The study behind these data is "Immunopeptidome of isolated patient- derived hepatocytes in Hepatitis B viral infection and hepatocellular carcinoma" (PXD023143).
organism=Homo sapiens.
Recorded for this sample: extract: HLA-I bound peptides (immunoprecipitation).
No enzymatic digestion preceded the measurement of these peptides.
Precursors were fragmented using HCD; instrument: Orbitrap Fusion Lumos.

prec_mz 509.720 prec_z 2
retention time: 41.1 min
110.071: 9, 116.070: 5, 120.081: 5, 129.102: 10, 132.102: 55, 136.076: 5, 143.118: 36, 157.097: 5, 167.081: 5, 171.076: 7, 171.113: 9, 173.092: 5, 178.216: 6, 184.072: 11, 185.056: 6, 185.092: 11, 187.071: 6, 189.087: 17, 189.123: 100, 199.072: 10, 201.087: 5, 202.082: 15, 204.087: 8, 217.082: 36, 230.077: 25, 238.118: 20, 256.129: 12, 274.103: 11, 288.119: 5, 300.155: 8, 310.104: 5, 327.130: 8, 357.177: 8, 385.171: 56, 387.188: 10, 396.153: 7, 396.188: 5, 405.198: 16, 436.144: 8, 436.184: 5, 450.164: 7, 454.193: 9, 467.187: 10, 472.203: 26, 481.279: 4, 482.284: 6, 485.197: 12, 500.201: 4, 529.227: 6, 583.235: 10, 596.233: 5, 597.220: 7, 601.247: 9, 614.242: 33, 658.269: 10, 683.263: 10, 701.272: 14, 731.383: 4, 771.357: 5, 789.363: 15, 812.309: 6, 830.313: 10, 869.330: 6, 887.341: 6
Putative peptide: NDPSAESEGL (99%)
Calculated mass: 1017.4251 Da; Explained intensity: 77%; Bonds covered: 7 of 9; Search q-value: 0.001; Protein match: Corrinoid adenosyltransferase MMAB (MMAB, Q96EY8); Residues: 241-250; Species: Homo sapiens; Residues whose order the peaks leave open: N1-D2, S4-A5
Ions assigned:
189.123  y2
385.171  internal PSAE
132.102  y1
217.082  internal ES
614.242  b6
472.203  internal PSAES
230.077  b2
238.118  internal PSA-H2O
189.087  internal ES-CO
405.198  y4
202.082  a2
789.363  y8
701.272  b7
256.129  internal PSA
485.197  b5
274.103  internal SEG
185.092  internal PS
467.187  b5-H2O
830.313  b8
683.263  b7-H2O
199.072  internal ES-H2O
387.188  y4-H2O
601.247  internal PSAESE
171.113  y2-H2O
300.155  y3-H2O
327.130  b3
597.220  b6-NH3
396.153  b4-H2O
869.330  b9-H2O
812.309  b8-H2O
187.071  internal EG
887.341  b9
167.081  internal PS-H2O
157.097  internal PS-CO
596.233  b6-H2O
310.104  b3-NH3
771.357  y8-H2O
201.087  internal AE
288.119  internal SAE
173.092  internal AE-CO